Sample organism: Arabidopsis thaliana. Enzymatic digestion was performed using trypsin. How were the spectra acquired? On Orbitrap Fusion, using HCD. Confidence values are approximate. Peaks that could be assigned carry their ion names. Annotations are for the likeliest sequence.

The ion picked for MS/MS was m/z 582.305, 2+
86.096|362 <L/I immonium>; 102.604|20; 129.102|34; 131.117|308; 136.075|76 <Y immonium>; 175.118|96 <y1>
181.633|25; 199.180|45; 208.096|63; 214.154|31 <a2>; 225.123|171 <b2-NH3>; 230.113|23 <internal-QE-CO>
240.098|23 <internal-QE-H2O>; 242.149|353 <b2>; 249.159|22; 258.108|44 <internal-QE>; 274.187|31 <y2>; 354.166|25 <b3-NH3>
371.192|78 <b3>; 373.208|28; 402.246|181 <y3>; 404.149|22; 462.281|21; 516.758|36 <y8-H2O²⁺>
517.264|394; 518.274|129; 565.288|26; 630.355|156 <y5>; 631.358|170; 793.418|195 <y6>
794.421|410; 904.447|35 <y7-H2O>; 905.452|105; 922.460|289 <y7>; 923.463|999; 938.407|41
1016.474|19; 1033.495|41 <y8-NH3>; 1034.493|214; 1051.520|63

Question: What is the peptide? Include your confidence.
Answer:
1. LQEYLDQVR (0.99)

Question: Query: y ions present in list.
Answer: y1, y2, y3, y5, y6 and y7.

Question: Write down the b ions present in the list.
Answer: b2 and b3.